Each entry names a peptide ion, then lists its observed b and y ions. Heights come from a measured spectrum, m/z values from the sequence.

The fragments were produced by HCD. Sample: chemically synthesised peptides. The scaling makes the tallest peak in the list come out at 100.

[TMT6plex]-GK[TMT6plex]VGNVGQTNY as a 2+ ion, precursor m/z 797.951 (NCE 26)
296.12 5 y2
397.17 6 y3
457.79 7 b5(2+)
507.33 17 b6(2+)
535.84 6 b7(2+)
582.25 3 y5
599.87 55 b8(2+)
644.45 5 b2
650.39 63 b9(2+)
681.32 3 y6
707.41 100 b10(2+)
743.52 8 b3
800.54 3 b4
914.58 13 b5
1013.65 15 b6
1070.67 9 b7
1198.73 20 b8
1299.78 5 b9

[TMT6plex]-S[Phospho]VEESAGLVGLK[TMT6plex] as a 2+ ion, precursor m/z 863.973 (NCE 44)
376.28 100 y1
397.17 24 b1
489.36 25 y2
546.38 66 y3
625.28 7 b3
645.45 27 y4
758.53 7 y5
815.56 11 y6
886.59 6 y7

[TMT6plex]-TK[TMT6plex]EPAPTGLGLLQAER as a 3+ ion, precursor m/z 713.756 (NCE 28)
175.12 20 y1
304.16 1 y2
331.22 2 b1
344.74 5 b2(2+)
375.20 3 y3
409.26 66 b3(2+)
457.79 10 b4(2+)
493.31 100 b5(2+)
503.26 4 y4
541.83 4 b6(2+)
577.83 18 y11(2+)
592.36 14 b7(2+)
616.34 6 y5
620.87 15 b8(2+)
661.88 3 y13(2+)
677.41 17 b9(2+)
705.92 23 b10(2+)
729.43 3 y6
762.46 18 b11(2+)
786.45 13 y7
817.52 5 b3
819.01 7 b12(2+)
883.03 5 b13(2+)
899.53 2 y8
905.03 2 y15(2+)
918.55 3 b14(2+)
956.55 8 y9
983.07 7 b15(2+)
985.61 8 b5
1057.60 4 y10
1154.65 18 y11
1225.69 1 y12
1322.74 6 y13

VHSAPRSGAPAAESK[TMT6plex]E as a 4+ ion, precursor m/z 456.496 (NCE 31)
148.06 34 y1
237.13 62 b2
296.68 4 y3(2+)
324.17 8 b3
395.20 5 b4
432.23 80 b9(2+)
480.76 14 y7(2+)
505.32 41 y2
516.28 100 y8(2+)
551.79 51 b12(2+)
559.31 3 b15(3+)
592.35 78 y3
616.31 9 b13(2+)
721.39 21 y4
792.41 4 b8
838.46 6 b15(2+)
863.45 16 b9
1031.54 6 b11

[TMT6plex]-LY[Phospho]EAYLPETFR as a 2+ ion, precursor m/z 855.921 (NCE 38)
175.12 75 y1
322.19 23 y2
343.25 68 b1
423.24 59 y3
552.28 5 y4
586.28 24 b2
649.33 99 y5
715.33 46 b3
762.41 36 y6
786.36 71 b4
925.48 22 y7
949.43 100 b5
996.51 34 y8
1062.51 75 b6
1125.56 15 y9
1288.61 17 b8
1368.59 17 y10

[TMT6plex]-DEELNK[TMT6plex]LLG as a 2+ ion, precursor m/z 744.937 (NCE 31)
189.12 1 y2
345.20 16 b1
474.24 12 b2
594.34 45 b6(2+)
603.28 14 b3
650.88 87 b7(2+)
659.47 6 y4
707.42 100 b8(2+)
716.37 10 b4
773.51 10 y5
830.41 6 b5
886.59 10 y6
1015.63 7 y7
1144.68 10 y8